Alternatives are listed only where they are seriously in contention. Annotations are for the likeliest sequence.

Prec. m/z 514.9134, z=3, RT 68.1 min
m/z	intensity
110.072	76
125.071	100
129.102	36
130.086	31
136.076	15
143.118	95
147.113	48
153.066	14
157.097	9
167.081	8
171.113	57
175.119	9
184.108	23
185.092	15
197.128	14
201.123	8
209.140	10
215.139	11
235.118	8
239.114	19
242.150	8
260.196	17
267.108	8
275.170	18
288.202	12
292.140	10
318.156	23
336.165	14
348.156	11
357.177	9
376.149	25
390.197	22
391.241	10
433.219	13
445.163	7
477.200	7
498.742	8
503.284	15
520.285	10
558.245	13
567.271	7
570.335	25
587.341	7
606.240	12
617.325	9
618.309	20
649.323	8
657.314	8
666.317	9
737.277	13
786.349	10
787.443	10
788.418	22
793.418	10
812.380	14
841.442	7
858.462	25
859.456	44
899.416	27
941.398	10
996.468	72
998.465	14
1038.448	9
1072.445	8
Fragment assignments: 110.072 imm. H, 129.102 y1-18, 130.086 y1-17, 136.076 imm. Y, 147.113 y1, 184.108 a2, 260.196 y2, 318.156 PTH-18 internal, 336.165 PTH internal, 348.156 PSY internal, 357.177 b7-18(2+), 391.241 y3, 433.219 PPTH internal, 477.200 PSYE internal, 498.742 y8(2+), 520.285 y4, 567.271 y9(2+), 606.240 PSYEE internal, 649.323 y5, 657.314 y11-18(2+), 666.317 y11(2+), 737.277 PSYEEM internal, 812.380 y6, 899.416 y7, 996.468 y8
Match: NPPTHPSYEEMIK, probability 0.99
Calculated mass: 1541.7184 Da
Precursor error: -0.0 ppm
Explained intensity: 41%
Observed mass: 1541.718 Da

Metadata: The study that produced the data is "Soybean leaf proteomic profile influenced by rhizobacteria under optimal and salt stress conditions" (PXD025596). The sample analysed here came from Glycine max. Leaf protein extracted with a plant total protein kit after methanol/acetone washes, tryptic digestion, shotgun LC-MS/MS on Orbitrap, Mascot search against soybean RefSeq. Conditions of this sample: material: leaf; setting: growth chamber, vermiculite; time: 28 days after planting. Proteins were digested with trypsin. The instrument used was Q Exactive HF.